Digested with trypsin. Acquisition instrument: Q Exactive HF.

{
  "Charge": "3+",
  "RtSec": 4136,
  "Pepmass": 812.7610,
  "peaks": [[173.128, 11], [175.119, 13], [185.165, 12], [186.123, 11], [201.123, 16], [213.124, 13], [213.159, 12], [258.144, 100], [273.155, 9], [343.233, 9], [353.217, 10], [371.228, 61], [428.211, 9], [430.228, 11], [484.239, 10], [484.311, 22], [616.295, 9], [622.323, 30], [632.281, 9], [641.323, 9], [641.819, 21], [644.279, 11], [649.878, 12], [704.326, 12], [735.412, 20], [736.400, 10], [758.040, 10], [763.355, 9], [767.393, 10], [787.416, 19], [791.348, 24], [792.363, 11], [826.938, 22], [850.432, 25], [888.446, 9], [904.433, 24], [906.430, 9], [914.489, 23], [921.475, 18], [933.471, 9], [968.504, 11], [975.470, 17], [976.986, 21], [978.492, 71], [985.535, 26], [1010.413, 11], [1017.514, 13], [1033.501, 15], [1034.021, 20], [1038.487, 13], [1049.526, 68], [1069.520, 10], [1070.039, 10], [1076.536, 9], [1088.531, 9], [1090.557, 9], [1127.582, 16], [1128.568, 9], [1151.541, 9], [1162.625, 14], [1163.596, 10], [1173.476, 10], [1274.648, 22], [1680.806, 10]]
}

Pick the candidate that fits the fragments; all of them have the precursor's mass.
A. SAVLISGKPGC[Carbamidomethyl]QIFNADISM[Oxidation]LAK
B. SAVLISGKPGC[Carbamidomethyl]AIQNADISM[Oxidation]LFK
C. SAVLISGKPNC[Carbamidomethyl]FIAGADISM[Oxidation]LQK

SAVLISGKPNC[Carbamidomethyl]FIAGADISM[Oxidation]LQK (C). b and y ions matched to peaks: 7 for A, 7 for B and 15 for C.

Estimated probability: 99%
Identified fragments: [(173.128, "IS-CO internal"), (185.165, "VL-CO internal"), (186.123, "GK internal"), (201.123, "IS internal"), (213.159, "VL internal"), (258.144, "b3"), (273.155, "SGK internal"), (343.233, "a4"), (353.217, "b4-H2O"), (371.228, "b4"), (484.311, "b5"), (622.323, "y5"), (632.281, "PNC[Carbamidomethyl]FI internal"), (735.412, "y6"), (850.432, "y7"), (904.433, "y8-NH3"), (914.489, "y9-CH4SO"), (921.475, "y8"), (933.471, "y17^2"), (976.986, "y18^2"), (978.492, "y9"), (985.535, "y10-CH4SO"), (1049.526, "y10"), (1127.582, "b11"), (1162.625, "y11"), (1274.648, "b12"), (1680.806, "y15")]